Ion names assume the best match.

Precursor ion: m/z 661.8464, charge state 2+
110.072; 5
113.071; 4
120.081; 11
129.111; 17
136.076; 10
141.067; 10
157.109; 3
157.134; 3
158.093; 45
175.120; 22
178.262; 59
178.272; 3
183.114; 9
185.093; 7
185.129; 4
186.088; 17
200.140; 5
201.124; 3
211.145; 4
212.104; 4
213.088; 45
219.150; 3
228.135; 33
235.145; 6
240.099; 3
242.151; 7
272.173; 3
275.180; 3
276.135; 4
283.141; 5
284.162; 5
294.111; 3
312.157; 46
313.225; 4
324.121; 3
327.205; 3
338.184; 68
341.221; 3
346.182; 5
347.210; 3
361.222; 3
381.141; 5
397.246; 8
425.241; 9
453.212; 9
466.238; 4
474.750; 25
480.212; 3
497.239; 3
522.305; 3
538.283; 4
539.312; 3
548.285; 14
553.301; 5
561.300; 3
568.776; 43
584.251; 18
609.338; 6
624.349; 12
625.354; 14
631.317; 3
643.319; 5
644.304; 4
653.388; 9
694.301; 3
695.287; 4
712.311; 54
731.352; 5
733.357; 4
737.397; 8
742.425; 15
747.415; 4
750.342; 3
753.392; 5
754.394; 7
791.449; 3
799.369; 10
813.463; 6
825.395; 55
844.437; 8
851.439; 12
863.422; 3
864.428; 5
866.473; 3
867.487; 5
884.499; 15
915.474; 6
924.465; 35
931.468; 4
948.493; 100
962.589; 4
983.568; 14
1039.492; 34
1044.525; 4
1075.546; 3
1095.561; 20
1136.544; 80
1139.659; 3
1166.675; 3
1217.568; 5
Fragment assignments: 120.08 -> F immonium | 136.08 -> Y immonium | 157.11 -> y1-H2O | 158.09 -> y1-NH3 | 175.12 -> y1 | 200.14 -> a3 | 228.14 -> b3 | 338.18 -> y2 | 466.24 -> y8-NH3^2 | 474.75 -> y8^2 | 522.31 -> y4 | 548.29 -> y9^2 | 609.34 -> y5 | 737.40 -> y6 | 851.44 -> y7 | 931.47 -> y8-NH3 | 948.49 -> y8 | 1095.56 -> y9
Peptide: GAVFPNQSALYR, probability 0.99
Mods: none | Calculated mass: 1321.6779 Da | Share of listed intensity explained: 31% | From protein: Carbonic anhydrase (RHE_CH01064, Q2KBB4) | Location: 13-24 | Measured neutral mass: 1321.678 Da | Stretches of unproven order: G1-V3, A9-L10
Looks chimeric with: NAPDVIQMDYR (2+), giving 186.09 -> b2 | 283.14 -> b3 | 453.21 -> y3 | 497.24 -> b5 | 584.25 -> y4 | 712.31 -> y5 | 825.40 -> y6 | 924.47 -> y7 | 1039.49 -> y8 | 1136.54 -> y9

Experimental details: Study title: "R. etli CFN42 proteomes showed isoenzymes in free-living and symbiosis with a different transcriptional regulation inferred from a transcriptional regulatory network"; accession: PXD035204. Sampled organism(s): Rhizobium etli CFN 42. Conditions of this sample: strain: CFN42; material: bacteroids from root nodules; setting: symbiosis with Phaseolus vulgaris; time: 18 days post-inoculation. Enzymatic digestion was performed using trypsin. Acquisition: HCD on LTQ.